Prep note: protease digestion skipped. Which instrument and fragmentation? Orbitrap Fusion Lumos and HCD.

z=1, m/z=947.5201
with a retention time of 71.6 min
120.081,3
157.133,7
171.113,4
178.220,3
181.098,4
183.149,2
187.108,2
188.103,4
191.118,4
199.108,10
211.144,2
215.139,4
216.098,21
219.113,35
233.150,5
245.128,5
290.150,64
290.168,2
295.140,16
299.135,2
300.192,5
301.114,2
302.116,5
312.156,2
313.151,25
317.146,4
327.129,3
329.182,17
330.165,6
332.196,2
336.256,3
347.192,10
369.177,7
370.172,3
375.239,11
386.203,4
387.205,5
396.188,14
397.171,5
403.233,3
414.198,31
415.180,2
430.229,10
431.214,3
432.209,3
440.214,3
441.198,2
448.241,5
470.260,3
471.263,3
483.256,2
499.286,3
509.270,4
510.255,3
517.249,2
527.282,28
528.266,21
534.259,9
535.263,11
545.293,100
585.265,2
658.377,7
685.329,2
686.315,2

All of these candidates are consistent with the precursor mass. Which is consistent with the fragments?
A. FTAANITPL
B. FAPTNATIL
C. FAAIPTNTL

FAAIPTNTL, choice C. How many b and y ions does each candidate match? 0 for A, 1 for B and 8 for C.

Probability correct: 0.99
Annotation: F immonium = 120.081, int(PT-28) = 171.113, int(PT-18) = 181.098, int(IP-28) = 183.149, int(TN-28) = 188.103, a(2) = 191.118, int(PT) = 199.108, int(IP) = 211.144, y(2)-18 = 215.139, int(TN) = 216.098, b(2) = 219.113, y(2) = 233.150, b(3) = 290.150, int(PTN-18) = 295.140, int(TNT-18) = 299.135, int(PTN) = 313.151, int(TNT) = 317.146, y(3)-18 = 329.182, y(3) = 347.192, a(4) = 375.239, b(4) = 403.233, int(PTNT) = 414.198, y(4)-18 = 430.229, y(4)-17 = 431.214, y(4) = 448.241, y(5)-18 = 527.282, y(5)-17 = 528.266, y(5) = 545.293, y(6) = 658.377